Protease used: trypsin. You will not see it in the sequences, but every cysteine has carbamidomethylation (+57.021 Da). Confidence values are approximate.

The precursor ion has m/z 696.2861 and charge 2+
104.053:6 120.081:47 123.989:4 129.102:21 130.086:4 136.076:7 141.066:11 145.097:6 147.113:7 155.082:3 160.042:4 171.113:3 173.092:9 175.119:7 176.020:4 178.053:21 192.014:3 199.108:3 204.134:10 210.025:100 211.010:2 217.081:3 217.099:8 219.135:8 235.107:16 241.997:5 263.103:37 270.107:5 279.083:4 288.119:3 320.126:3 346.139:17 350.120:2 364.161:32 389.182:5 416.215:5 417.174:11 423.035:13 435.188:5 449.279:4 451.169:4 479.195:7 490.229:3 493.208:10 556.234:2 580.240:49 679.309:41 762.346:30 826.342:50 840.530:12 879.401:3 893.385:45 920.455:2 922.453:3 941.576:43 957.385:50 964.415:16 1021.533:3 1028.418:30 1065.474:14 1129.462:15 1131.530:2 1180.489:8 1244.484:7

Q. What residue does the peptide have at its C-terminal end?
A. Lysine, symbol K.

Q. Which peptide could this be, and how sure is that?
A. FDTAMM(ox)VSECGK (prob. 99%)

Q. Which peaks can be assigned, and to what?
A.
147.113: y1
204.134: y2
364.161: y3
493.208: y4
580.240: y5
679.309: y6
826.342: y7
957.385: y8
479.195: y8²⁺
1129.462: y10
1244.484: y11
263.103: b2
435.188: b4
1028.418: b9
129.102: y1-H2O
130.086: y1-NH3
762.346: y7-CH4SO
893.385: y8-CH4SO
1065.474: y10-CH4SO
556.234: y10-H2O²⁺
346.139: b3-H2O
417.174: b4-H2O
235.107: a2
145.097: TA-CO internal
155.082: TA-H2O internal
173.092: TA internal
217.081: DT internal
270.107: DTA-H2O internal
279.083: MM(ox) internal
288.119: DTA internal
350.120: AMM(ox) internal
451.169: TAMM(ox) internal
104.053: immonium M
120.081: immonium F